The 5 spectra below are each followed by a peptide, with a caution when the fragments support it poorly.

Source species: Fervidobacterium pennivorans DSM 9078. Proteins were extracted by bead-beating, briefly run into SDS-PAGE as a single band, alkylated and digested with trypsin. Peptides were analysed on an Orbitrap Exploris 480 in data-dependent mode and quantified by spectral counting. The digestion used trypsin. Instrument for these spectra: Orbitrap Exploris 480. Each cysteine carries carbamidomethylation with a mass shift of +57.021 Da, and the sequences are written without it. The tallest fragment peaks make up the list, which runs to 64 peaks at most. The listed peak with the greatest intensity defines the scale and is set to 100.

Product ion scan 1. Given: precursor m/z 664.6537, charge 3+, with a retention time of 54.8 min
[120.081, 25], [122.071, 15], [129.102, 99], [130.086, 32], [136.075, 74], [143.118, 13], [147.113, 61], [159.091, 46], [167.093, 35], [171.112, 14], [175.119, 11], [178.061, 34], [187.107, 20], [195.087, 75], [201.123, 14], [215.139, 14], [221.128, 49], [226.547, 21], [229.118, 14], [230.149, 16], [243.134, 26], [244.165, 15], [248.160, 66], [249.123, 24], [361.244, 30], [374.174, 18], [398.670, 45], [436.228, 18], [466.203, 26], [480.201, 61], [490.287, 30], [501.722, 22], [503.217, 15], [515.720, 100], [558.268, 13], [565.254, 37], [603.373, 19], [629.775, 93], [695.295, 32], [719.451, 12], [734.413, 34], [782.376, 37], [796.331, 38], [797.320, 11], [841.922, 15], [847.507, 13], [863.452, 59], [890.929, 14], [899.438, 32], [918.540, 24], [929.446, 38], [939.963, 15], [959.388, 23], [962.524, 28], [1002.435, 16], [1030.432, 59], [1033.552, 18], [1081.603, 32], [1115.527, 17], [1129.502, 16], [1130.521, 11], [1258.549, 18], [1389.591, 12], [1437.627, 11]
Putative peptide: GHDNRSEYAVEMIEITK
How sure: confident
Cleavages seen: 12 of 16; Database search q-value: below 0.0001; Protein match: ATPase component of uncharacterized ABC-type transporter (Ferpe_0005, H9U9H5); Taxon: Fervidobacterium pennivorans
Ion assignments: 147.113 [y1], 248.160 [y2], 361.244 [y3], 490.287 [y4], 603.373 [y5], 734.413 [y6], 863.452 [y7], 962.524 [y8], 1033.552 [y9], 841.922 [y14(2+)], 899.438 [y15(2+)], 195.087 [b2], 796.331 [b7], 398.670 [b7(2+)], 959.388 [b8], 480.201 [b8(2+)], 1030.432 [b9], 515.720 [b9(2+)], 1129.502 [b10], 565.254 [b10(2+)], 1258.549 [b11], 629.775 [b11(2+)], 1389.591 [b12], 695.295 [b12(2+)], 129.102 [y1-H2O], 130.086 [y1-NH3], 230.149 [y2-H2O], 890.929 [y15-NH3(2+)], 167.093 [a2], 1002.435 [a9], 143.118 [int(AV-CO)], 171.112 [int(AV)], 201.123 [int(VE-CO)], 215.139 [int(IT)], 229.118 [int(VE)], 243.134 [int(IE)], 374.174 [int(EMI)], 503.217 [int(EMIE)], 136.075 [immonium Y]

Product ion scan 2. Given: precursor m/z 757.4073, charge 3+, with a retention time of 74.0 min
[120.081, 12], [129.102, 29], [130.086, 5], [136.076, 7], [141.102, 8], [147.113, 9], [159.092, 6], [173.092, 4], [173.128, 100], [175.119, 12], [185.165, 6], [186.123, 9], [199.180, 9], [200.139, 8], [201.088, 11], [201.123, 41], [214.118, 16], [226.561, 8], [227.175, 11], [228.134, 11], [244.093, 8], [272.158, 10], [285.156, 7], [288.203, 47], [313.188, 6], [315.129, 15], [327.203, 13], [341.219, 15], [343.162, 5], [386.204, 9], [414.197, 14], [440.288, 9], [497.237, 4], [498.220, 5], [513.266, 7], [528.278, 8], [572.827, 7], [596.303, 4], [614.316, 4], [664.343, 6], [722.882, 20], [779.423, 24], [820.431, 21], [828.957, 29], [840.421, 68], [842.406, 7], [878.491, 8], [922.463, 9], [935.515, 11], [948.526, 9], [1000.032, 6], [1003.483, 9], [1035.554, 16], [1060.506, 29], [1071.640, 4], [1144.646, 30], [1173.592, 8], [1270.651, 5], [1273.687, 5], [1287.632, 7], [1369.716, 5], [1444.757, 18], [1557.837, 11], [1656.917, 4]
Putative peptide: TVAENVVLGNEPVKGVNFDLR
How sure: tentative
Alternatives: TVAENVVLGNEPVKGVNFDIR [tentative]
The sequence fits with Ile and with Leu.
Ion assignments (top candidate): 175.119 [y1], 288.203 [y2], 664.343 [y5], 820.431 [y7], 948.526 [y8], 1144.646 [y10], 572.827 [y10(2+)], 1273.687 [y11], 1444.757 [y13], 722.882 [y13(2+)], 1557.837 [y14], 779.423 [y14(2+)], 1656.917 [y15], 828.957 [y15(2+)], 878.491 [y16(2+)], 935.515 [y17(2+)], 1000.032 [y18(2+)], 1035.554 [y19(2+)], 201.123 [b2], 272.158 [b3], 614.316 [b6], 386.204 [y3-NH3], 1369.716 [y12-H2O], 497.237 [b5-H2O], 498.220 [b5-NH3], 596.303 [b6-H2O], 173.128 [a2], 173.092 [int(AE-CO)], 186.123 [int(KG)], 201.088 [int(AE)], 214.118 [int(NV)], 244.093 [int(EN)], 285.156 [int(LGN)], 313.188 [int(NVV)], 315.129 [int(AEN)], 343.162 [int(ENV)], 414.197 [int(VAEN)], 120.081 [immonium F]

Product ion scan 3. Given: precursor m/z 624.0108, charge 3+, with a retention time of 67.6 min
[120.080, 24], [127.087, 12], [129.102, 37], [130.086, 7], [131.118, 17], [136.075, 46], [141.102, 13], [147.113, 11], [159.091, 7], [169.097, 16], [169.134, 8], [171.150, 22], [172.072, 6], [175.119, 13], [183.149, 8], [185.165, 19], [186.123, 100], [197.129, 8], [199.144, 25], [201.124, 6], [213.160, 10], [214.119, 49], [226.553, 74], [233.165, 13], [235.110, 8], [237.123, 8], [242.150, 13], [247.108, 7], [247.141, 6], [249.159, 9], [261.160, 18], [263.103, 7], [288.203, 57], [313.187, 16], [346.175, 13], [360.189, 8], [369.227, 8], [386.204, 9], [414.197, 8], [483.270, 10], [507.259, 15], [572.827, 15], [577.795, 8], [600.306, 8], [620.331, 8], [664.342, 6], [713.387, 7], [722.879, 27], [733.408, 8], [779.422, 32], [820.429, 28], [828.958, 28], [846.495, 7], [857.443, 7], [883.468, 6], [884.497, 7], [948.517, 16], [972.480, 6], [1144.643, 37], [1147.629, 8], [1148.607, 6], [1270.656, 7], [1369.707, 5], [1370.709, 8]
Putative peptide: NVVLGNEPVKGVNFDLR
How sure: tentative
Alternatives: NVVLGNEPVKGVNFDIR [tentative]
The sequence fits with Ile and with Leu.
Ion assignments (top candidate): 175.119 [y1], 288.203 [y2], 664.342 [y5], 820.429 [y7], 948.517 [y8], 1144.643 [y10], 572.827 [y10(2+)], 722.879 [y13(2+)], 779.422 [y14(2+)], 828.958 [y15(2+)], 214.119 [b2], 313.187 [b3], 386.204 [y3-NH3], 1369.707 [y12-H2O], 1370.709 [y12-NH3], 186.123 [a2], 169.134 [int(PV-CO)], 171.150 [int(VV-CO)], 172.072 [int(GN)], 185.165 [int(VL-CO)], 197.129 [int(PV)], 199.144 [int(VV)], 213.160 [int(VL)], 235.110 [int(FD-CO)], 263.103 [int(FD)], 414.197 [int(LGNE)], 120.080 [immonium F]

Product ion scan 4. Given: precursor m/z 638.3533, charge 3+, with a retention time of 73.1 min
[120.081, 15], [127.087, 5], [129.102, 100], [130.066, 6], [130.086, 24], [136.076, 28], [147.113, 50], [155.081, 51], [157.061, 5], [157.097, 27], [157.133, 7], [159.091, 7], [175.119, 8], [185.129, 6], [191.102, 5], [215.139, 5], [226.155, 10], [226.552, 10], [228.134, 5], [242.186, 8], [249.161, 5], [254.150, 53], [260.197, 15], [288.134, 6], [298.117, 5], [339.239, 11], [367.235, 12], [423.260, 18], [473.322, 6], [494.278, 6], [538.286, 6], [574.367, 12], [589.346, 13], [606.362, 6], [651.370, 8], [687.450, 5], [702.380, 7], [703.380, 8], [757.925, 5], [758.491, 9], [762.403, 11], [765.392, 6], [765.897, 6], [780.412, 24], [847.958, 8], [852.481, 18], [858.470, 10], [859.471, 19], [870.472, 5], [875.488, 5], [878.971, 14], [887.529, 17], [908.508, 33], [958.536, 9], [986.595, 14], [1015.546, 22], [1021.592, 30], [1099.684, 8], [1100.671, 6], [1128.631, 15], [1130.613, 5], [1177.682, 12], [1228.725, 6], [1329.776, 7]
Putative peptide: GVAGNGQTELVEAITGLRK
How sure: fairly confident
Cleavages seen: 13 of 18; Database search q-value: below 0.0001; Protein match: ATPase component of uncharacterized ABC-type transporter (Ferpe_0005, H9U9H5); Taxon: Fervidobacterium pennivorans
Ion assignments: 147.113 [y1], 473.322 [y4], 574.367 [y5], 687.450 [y6], 758.491 [y7], 887.529 [y8], 986.595 [y9], 1099.684 [y10], 1228.725 [y11], 1329.776 [y12], 757.925 [y14(2+)], 878.971 [y17(2+)], 157.097 [b2], 228.134 [b3], 130.086 [y1-NH3], 870.472 [y17-NH3(2+)], 129.102 [a2]

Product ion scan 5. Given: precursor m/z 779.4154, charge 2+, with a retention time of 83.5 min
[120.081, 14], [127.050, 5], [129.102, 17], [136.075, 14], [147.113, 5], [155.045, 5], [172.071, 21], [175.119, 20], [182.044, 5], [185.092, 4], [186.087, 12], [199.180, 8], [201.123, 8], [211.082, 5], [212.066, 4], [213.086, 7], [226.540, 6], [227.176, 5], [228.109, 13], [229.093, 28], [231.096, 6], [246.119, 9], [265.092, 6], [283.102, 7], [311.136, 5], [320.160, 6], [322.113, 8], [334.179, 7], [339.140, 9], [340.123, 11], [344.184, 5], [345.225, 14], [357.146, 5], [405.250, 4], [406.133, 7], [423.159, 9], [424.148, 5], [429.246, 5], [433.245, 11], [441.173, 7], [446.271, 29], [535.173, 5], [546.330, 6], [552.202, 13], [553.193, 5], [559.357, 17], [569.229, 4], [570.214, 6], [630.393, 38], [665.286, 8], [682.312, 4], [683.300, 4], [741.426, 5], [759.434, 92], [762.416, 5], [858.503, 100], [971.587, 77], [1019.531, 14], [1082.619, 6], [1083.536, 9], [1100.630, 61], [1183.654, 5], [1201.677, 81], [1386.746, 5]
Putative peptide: GNGQTELVEAITGLR
How sure: confident
Cleavages seen: 12 of 14; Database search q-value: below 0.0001; Protein match: ATPase component of uncharacterized ABC-type transporter (Ferpe_0005, H9U9H5); Taxon: Fervidobacterium pennivorans
Ion assignments: 175.119 [y1], 345.225 [y3], 446.271 [y4], 559.357 [y5], 630.393 [y6], 759.434 [y7], 858.503 [y8], 971.587 [y9], 1100.630 [y10], 1201.677 [y11], 1386.746 [y13], 172.071 [b2], 229.093 [b3], 429.246 [y4-NH3], 741.426 [y7-H2O], 1082.619 [y10-H2O], 155.045 [b2-NH3], 211.082 [b3-H2O], 212.066 [b3-NH3], 339.140 [b4-H2O], 340.123 [b4-NH3], 441.173 [b5-NH3], 569.229 [b6-H2O], 570.214 [b6-NH3], 682.312 [b7-H2O], 683.300 [b7-NH3], 186.087 [int(GQ)], 213.086 [int(TE-H2O)], 231.096 [int(TE)], 344.184 [int(TEL)]